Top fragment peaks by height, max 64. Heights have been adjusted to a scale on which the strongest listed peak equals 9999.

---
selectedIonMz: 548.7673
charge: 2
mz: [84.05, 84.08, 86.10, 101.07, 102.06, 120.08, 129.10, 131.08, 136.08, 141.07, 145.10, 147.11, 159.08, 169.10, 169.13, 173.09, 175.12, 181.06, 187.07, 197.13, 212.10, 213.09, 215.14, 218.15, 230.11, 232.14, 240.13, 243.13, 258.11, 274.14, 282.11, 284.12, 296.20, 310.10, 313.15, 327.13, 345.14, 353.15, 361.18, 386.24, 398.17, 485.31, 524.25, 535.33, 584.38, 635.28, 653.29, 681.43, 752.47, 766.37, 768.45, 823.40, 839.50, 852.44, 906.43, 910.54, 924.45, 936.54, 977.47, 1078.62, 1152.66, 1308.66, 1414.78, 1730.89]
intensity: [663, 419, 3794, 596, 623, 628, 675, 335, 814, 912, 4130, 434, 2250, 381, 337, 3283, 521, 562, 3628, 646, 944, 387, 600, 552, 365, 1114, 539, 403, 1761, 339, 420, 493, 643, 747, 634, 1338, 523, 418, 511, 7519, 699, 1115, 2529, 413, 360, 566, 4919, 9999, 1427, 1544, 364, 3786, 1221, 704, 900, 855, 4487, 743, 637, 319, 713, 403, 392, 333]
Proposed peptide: TATGIEYEGR, firm
Modified residues: none
Calculated monoisotopic mass: 1095.5197 Da
Explained intensity: 53%
Organism: Enterobacter cloacae
Precursor neutral mass: 1095.520 Da
Order not shown by the fragments: T1-A2
Assigned peaks: 653.29 y5 | 924.45 y8 | 145.10 a2 | 86.10 Imm-L/I | 823.40 y7 | 187.07 int. EG | 173.09 b2 | 524.25 y4 | 159.08 int. TG | 766.37 y6 | 232.14 y2 | 212.10 int. ATG-H2O | 141.07 int. TG-H2O | 906.43 y8-H2O | 136.08 Imm-Y | 84.05 Imm-E-H2O | 977.47 y9-H2O | 313.15 b4-H2O | 102.06 Imm-E | 215.14 int. IE-CO | 635.28 y5-H2O | 175.12 y1 | 361.18 y3 | 243.13 int. IE | 230.11 int. ATG | 274.14 b3 | 131.08 int. TG-CO

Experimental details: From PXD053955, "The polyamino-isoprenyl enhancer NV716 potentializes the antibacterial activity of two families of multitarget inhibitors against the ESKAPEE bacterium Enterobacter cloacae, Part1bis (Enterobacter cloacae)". The sample was taken from Enterobacter cloacae. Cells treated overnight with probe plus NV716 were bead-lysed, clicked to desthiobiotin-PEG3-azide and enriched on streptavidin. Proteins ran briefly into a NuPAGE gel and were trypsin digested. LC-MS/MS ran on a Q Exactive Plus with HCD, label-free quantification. The sample: strain: ATCC 23355; material: cell lysate; extract: streptavidin enrichment of click-labelled proteins. The proteins had been digested by trypsin. Analysis was carried out on Q Exactive Plus. The peak lists were processed by MaxQuant, which moves fragments of known charge to their 1+ m/z.